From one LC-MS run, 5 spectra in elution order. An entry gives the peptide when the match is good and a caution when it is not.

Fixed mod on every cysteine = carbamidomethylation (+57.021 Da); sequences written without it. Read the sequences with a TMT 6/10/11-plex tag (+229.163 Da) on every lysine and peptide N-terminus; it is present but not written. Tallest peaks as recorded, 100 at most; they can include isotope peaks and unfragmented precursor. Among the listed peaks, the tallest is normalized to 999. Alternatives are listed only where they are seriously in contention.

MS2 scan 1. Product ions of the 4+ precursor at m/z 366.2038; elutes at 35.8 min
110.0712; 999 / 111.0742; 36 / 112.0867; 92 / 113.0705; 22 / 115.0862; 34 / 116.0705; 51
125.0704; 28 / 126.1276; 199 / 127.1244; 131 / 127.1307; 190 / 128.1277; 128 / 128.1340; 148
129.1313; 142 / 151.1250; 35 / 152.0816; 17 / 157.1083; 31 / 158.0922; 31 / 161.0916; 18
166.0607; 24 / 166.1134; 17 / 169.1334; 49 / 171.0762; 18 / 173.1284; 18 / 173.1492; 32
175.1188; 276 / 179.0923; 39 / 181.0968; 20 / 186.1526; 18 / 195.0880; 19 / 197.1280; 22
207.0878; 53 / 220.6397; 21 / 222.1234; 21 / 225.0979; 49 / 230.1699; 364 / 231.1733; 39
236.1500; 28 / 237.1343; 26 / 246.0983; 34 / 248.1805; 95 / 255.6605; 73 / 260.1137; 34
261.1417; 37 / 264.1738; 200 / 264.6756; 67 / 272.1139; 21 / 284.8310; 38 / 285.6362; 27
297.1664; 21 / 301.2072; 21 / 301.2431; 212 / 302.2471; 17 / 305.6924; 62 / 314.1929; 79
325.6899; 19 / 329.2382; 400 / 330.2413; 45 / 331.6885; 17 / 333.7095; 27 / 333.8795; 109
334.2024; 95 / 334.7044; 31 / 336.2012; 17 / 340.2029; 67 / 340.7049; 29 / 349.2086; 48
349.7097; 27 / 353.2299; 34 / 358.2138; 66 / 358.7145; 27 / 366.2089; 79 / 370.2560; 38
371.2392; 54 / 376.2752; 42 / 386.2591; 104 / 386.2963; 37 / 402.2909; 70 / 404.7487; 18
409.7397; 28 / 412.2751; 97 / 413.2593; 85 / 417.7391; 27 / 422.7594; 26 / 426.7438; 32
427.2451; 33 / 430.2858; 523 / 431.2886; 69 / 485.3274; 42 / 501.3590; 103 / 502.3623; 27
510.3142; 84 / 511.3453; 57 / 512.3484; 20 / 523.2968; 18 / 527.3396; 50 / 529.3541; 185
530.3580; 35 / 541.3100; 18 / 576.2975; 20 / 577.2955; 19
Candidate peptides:
1. VTVHST(+79.97)PVRR selected as M+1 (confidence 80%)
2. VTVHS(+79.97)TPVRR selected as M+1 (confidence 10%)
The doubt is over which residue is modified.
Peaks accounted for under the best match: 175.1188 = y(1); 166.1134 = y(2)(2+); 527.3396 = y(4); 264.1738 = y(4)(2+); 329.2382 = b(1); 430.2858 = b(2); 529.3541 = b(3); 333.7095 = b(4)(2+); 157.1083 = y(1)-H2O; 158.0922 = y(1)-NH3; 314.1929 = y(2)-NH3; 413.2593 = y(3)-NH3; 510.3142 = y(4)-NH3; 255.6605 = y(4)-NH3(2+); 305.6924 = y(5)-H3PO4(2+); 349.2086 = y(6)-H3PO4(2+); 417.7391 = y(7)-H3PO4(2+); 412.2751 = b(2)-H2O; 511.3453 = b(3)-H2O; 301.2431 = a(1); 402.2909 = a(2); 501.3590 = a(3); 169.1334 = int. PV-CO; 197.1280 = int. PV; 207.0878 = int. HS-H2O; 225.0979 = int. HS; 237.1343 = int. VH; 353.2299 = int. PVR; 110.0712 = Imm-H; 112.0867 = Imm-R-NH3; 230.1699 = intact tag; 126.1276 = tag reporter; 127.1244 = tag reporter; 127.1307 = tag reporter; 128.1277 = tag reporter; 128.1340 = tag reporter; 129.1313 = tag reporter; 111.0742 = Imm-H M+1; 231.1733 = intact tag M+1; 264.6756 = y(4)(2+) M+1; 302.2471 = a(1) M+1; 330.2413 = b(1) M+1; 349.7097 = y(6)-H3PO4(2+) M+1; 431.2886 = b(2) M+1; 502.3623 = a(3) M+1; 512.3484 = b(3)-H2O M+1; 530.3580 = b(3) M+1

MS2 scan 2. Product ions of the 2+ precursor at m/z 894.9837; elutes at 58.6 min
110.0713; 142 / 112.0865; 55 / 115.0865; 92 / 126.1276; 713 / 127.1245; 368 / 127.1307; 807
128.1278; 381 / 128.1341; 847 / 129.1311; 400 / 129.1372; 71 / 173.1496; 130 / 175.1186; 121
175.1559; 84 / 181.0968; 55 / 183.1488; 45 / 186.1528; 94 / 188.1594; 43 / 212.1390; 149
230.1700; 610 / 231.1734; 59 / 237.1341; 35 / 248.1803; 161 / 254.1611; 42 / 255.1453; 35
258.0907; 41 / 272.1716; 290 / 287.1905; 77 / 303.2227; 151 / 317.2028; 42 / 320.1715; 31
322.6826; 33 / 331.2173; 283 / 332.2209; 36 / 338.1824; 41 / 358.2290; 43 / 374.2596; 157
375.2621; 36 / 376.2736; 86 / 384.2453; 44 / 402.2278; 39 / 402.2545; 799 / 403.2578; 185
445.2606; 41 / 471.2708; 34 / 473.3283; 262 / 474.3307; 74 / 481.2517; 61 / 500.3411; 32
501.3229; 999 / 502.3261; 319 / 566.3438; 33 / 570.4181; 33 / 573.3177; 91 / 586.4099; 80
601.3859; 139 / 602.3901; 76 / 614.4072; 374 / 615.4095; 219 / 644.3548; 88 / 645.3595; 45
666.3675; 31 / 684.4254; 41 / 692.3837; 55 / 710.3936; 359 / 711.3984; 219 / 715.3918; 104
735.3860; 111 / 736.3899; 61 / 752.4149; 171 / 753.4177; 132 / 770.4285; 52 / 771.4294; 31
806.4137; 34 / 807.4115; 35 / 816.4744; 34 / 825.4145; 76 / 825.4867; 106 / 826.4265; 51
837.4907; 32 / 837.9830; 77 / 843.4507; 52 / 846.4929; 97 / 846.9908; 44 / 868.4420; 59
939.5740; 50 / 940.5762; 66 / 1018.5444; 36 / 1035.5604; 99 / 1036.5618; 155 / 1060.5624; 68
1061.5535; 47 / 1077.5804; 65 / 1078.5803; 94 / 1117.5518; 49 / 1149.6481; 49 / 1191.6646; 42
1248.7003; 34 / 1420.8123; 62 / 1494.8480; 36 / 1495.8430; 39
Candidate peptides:
1. TAVIPIN(+0.98)GS(+79.97)PRTPR (confidence 90%)
Peaks accounted for: 175.1186 = y(1); 272.1716 = y(2); 331.2173 = b(1); 402.2545 = b(2); 501.3229 = b(3); 614.4072 = b(4); 939.5740 = b(7); 254.1611 = y(2)-H2O; 255.1453 = y(2)-NH3; 752.4149 = y(7)-H3PO4; 1077.5804 = y(10)-H3PO4; 384.2453 = b(2)-H2O; 303.2227 = a(1); 374.2596 = a(2); 473.3283 = a(3); 586.4099 = a(4); 112.0865 = Imm-R-NH3; 230.1700 = intact tag; 126.1276 = tag reporter; 127.1245 = tag reporter; 127.1307 = tag reporter; 128.1278 = tag reporter; 128.1341 = tag reporter; 129.1311 = tag reporter; 129.1372 = tag reporter; 231.1734 = intact tag M+1; 332.2209 = b(1) M+1; 375.2621 = a(2) M+1; 403.2578 = b(2) M+1; 474.3307 = a(3) M+1; 502.3261 = b(3) M+1; 615.4095 = b(4) M+1; 753.4177 = y(7)-H3PO4 M+1

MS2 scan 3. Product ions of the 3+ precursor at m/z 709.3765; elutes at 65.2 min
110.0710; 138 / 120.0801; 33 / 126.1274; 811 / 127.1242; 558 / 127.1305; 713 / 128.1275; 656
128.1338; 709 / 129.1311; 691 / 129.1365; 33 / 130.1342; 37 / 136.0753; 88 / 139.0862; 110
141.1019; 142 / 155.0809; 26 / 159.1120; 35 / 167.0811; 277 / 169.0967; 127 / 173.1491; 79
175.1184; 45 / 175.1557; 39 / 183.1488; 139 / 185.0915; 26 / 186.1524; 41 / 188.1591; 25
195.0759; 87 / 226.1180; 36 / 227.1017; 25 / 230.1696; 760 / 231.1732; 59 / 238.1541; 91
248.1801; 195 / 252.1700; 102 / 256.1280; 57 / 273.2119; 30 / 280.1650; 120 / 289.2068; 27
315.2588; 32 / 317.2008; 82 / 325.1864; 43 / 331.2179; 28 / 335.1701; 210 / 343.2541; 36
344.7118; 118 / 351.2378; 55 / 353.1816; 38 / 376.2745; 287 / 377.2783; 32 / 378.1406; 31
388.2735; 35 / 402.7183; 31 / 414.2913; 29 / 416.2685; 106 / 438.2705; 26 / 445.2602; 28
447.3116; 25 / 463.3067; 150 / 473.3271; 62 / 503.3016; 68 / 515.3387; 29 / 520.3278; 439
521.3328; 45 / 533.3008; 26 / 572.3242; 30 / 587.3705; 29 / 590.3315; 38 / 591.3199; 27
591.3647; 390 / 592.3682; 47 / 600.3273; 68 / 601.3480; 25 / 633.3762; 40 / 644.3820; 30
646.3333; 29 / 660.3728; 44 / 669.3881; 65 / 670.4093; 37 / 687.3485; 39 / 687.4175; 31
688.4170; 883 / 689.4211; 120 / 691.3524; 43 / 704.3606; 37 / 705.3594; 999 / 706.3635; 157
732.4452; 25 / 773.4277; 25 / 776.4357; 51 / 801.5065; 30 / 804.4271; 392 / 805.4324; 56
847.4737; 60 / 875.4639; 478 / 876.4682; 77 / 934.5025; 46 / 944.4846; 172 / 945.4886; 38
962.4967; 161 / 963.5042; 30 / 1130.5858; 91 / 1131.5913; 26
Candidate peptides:
1. SVSSN(+0.98)VAS(+79.97)VSPIPAGSK (confidence 90%)
Peaks accounted for: 376.2745 = y(1); 463.3067 = y(2); 520.3278 = y(3); 591.3647 = y(4); 688.4170 = y(5); 344.7118 = y(5)(2+); 801.5065 = y(6); 317.2008 = b(1); 416.2685 = b(2); 503.3016 = b(3); 590.3315 = b(4); 705.3594 = b(5); 804.4271 = b(6); 875.4639 = b(7); 670.4093 = y(5)-H2O; 572.3242 = b(4)-H2O; 687.3485 = b(5)-H2O; 944.4846 = b(8)-H3PO4; 1130.5858 = b(10)-H3PO4; 289.2068 = a(1); 388.2735 = a(2); 776.4357 = a(6); 847.4737 = a(7); 141.1019 = int. PA-CO; 167.0811 = int. SP-H2O; 169.0967 = int. PA; 185.0915 = int. SP; 226.1180 = int. PAG; 230.1696 = intact tag; 126.1274 = tag reporter; 127.1242 = tag reporter; 127.1305 = tag reporter; 128.1275 = tag reporter; 128.1338 = tag reporter; 129.1311 = tag reporter; 129.1365 = tag reporter; 130.1342 = tag reporter; 231.1732 = intact tag M+1; 377.2783 = y(1) M+1; 521.3328 = y(3) M+1; 592.3682 = y(4) M+1; 689.4211 = y(5) M+1; 706.3635 = b(5) M+1; 805.4324 = b(6) M+1; 876.4682 = b(7) M+1; 945.4886 = b(8)-H3PO4 M+1; 1131.5913 = b(10)-H3PO4 M+1

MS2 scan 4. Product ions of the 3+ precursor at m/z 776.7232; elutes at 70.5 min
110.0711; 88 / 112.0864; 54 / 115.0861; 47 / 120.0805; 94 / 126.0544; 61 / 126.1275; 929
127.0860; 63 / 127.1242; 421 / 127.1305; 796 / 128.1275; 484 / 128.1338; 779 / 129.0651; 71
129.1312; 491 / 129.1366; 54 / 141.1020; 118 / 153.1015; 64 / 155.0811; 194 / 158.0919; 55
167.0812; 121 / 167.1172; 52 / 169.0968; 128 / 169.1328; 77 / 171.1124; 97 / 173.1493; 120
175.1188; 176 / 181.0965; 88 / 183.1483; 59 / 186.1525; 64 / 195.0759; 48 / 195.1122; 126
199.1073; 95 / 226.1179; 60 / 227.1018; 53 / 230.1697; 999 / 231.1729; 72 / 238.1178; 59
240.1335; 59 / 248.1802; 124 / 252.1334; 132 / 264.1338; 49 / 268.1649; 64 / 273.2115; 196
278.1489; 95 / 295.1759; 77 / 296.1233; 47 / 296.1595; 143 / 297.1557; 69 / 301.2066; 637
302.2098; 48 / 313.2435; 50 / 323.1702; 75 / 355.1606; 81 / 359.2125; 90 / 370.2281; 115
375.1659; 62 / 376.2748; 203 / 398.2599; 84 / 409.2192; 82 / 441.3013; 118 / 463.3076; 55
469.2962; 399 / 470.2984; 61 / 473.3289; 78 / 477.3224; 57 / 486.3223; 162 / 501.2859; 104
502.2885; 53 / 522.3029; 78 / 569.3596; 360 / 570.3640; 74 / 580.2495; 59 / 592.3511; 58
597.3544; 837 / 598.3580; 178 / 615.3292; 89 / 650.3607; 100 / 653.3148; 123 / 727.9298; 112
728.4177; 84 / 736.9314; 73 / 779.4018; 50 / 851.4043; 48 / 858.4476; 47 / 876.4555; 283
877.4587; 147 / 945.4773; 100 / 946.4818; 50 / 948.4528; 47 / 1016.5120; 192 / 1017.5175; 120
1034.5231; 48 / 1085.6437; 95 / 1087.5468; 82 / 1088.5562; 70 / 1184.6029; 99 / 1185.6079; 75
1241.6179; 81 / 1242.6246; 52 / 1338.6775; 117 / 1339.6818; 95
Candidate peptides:
1. APAQPPTPGPAAS(+79.97)PEQLSFR (confidence 98%)
Peaks accounted for: 175.1188 = y(1); 409.2192 = y(3); 522.3029 = y(4); 650.3607 = y(5); 779.4018 = y(6); 876.4555 = y(7); 301.2066 = b(1); 398.2599 = b(2); 469.2962 = b(3); 597.3544 = b(4); 158.0919 = y(1)-NH3; 858.4476 = y(7)-H2O; 945.4773 = y(8)-H3PO4; 1016.5120 = y(9)-H3PO4; 1087.5468 = y(10)-H3PO4; 1184.6029 = y(11)-H3PO4; 1241.6179 = y(12)-H3PO4; 1338.6775 = y(13)-H3PO4; 273.2115 = a(1); 441.3013 = a(3); 569.3596 = a(4); 226.1179 = int. GPA; 240.1335 = int. PAA; 252.1334 = int. PGP; 278.1489 = int. PPT-H2O; 296.1595 = int. PPT; 297.1557 = int. PAQ; 323.1702 = int. QPP; 355.1606 = int. PEQ; 112.0864 = Imm-R-NH3; 120.0805 = Imm-F; 230.1697 = intact tag; 126.1275 = tag reporter; 127.1242 = tag reporter; 127.1305 = tag reporter; 128.1275 = tag reporter; 128.1338 = tag reporter; 129.1312 = tag reporter; 129.1366 = tag reporter; 231.1729 = intact tag M+1; 302.2098 = b(1) M+1; 470.2984 = b(3) M+1; 570.3640 = a(4) M+1; 598.3580 = b(4) M+1; 877.4587 = y(7) M+1; 946.4818 = y(8)-H3PO4 M+1; 1017.5175 = y(9)-H3PO4 M+1; 1088.5562 = y(10)-H3PO4 M+1; 1185.6079 = y(11)-H3PO4 M+1; 1242.6246 = y(12)-H3PO4 M+1; 1339.6818 = y(13)-H3PO4 M+1

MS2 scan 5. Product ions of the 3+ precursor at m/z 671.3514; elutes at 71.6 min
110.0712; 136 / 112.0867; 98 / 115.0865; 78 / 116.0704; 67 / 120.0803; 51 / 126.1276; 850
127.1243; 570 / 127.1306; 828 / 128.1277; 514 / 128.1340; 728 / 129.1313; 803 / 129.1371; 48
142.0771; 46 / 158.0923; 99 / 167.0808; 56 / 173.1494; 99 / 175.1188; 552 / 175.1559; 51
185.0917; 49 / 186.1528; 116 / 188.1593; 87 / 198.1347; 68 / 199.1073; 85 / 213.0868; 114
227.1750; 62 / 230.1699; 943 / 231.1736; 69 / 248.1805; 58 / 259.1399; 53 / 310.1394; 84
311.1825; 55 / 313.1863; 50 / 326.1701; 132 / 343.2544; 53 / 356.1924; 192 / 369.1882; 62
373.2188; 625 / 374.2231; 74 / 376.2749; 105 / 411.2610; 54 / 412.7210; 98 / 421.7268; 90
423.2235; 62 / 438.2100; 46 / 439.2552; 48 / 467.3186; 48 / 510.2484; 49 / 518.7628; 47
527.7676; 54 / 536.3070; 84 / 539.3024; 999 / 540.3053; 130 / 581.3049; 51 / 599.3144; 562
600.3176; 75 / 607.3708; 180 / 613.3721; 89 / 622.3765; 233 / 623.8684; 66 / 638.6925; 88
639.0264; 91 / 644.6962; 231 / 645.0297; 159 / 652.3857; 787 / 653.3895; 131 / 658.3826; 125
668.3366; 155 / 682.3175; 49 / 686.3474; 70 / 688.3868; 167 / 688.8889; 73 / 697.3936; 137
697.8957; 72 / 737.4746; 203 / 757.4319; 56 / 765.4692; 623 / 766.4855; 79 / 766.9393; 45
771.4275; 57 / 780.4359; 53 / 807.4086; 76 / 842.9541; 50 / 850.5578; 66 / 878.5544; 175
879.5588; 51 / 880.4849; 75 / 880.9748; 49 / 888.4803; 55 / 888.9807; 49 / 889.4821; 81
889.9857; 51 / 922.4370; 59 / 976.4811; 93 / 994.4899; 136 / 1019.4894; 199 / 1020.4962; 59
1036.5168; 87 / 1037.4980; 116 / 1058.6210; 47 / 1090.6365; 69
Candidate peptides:
1. PPDLLIPDRS(+79.97)PEPTR (confidence 99%)
Peaks accounted for: 175.1188 = y(1); 373.2188 = y(3); 599.3144 = y(5); 539.3024 = b(3); 652.3857 = b(4); 765.4692 = b(5); 878.5544 = b(6); 1090.6365 = b(8); 623.8684 = b(9)(2+); 158.0923 = y(1)-NH3; 259.1399 = y(2)-NH3; 356.1924 = y(3)-NH3; 581.3049 = y(5)-H2O; 668.3366 = y(6)-H3PO4; 412.7210 = y(7)-H3PO4(2+); 1036.5168 = y(9)-H3PO4; 518.7628 = y(9)-H3PO4(2+); 688.3868 = y(12)-H3PO4(2+); 658.3826 = b(10)-H3PO4(2+); 771.4275 = b(12)-H3PO4(2+); 737.4746 = a(5); 850.5578 = a(6); 638.6925 = parent-H3PO4(3+); 185.0917 = int. PD-CO; 199.1073 = int. PT; 213.0868 = int. PD; 227.1750 = int. LL; 326.1701 = int. PDL; 369.1882 = int. PDR; 439.2552 = int. PDLL; 112.0867 = Imm-R-NH3; 230.1699 = intact tag; 126.1276 = tag reporter; 127.1243 = tag reporter; 127.1306 = tag reporter; 128.1277 = tag reporter; 128.1340 = tag reporter; 129.1313 = tag reporter; 129.1371 = tag reporter; 231.1736 = intact tag M+1; 374.2231 = y(3) M+1; 540.3053 = b(3) M+1; 600.3176 = y(5) M+1; 639.0264 = parent-H3PO4(3+) M+1; 653.3895 = b(4) M+1; 688.8889 = y(12)-H3PO4(2+) M+1; 879.5588 = b(6) M+1

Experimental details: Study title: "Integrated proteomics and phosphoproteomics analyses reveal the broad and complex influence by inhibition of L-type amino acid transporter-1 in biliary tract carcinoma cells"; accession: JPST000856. Origin (species): Homo sapiens. Sample conditions: strain: HuCCT1; material: biliary tract cancer cells; extract: IMAC phosphopeptide enrichment. The enzyme used for digestion was trypsin. MS instrument: Q Exactive.